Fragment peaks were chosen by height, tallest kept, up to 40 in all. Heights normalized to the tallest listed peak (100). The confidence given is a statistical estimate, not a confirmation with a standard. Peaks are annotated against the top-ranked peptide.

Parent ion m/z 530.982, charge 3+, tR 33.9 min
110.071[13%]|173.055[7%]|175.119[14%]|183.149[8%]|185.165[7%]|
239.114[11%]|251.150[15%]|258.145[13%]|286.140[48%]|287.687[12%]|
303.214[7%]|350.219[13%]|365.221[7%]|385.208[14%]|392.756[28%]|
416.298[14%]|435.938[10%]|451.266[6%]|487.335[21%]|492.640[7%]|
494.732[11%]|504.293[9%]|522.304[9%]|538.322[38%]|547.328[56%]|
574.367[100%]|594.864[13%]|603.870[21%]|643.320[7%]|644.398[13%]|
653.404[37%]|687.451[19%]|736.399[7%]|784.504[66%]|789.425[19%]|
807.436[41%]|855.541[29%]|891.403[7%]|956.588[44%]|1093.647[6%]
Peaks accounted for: 110.071 = H immonium, 173.055 = b2, 175.119 = y1, 239.114 = int. HT, 251.150 = int. IH, 258.145 = a3, 286.140 = b3, 287.687 = y5²⁺, 303.214 = y2, 350.219 = int. VIH, 385.208 = b4, 392.756 = y7²⁺, 416.298 = y3, 435.938 = y12³⁺, 451.266 = int. VIHT, 487.335 = y4, 492.640 = y14³⁺, 538.322 = y10-H2O²⁺, 547.328 = y10²⁺, 574.367 = y5, 594.864 = y11-H2O²⁺, 603.870 = y11²⁺, 644.398 = y12-H2O²⁺, 653.404 = y12²⁺, 687.451 = y6, 736.399 = b7, 784.504 = y7, 789.425 = b8-H2O, 807.436 = b8, 855.541 = y8, 956.588 = y9, 1093.647 = y10
Putative peptide: DGIVIHTAPISALKR
Confidence: 99%
PTMs: none; Molecular formula: C71H123N21O20; Matched intensity: 92%; Bond coverage: 14 of 14; Protein: Translation initiation factor IF-2 (infB, A0A2D3LIT6); Taxon: Prevotella intermedia

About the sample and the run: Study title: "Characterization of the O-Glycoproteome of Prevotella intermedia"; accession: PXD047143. The sample is from Prevotella intermedia ATCC 25611 = DSM 20706. The sample: strain: ATCC 25611. Protease for the digest: trypsin. The data come from Orbitrap Fusion Lumos.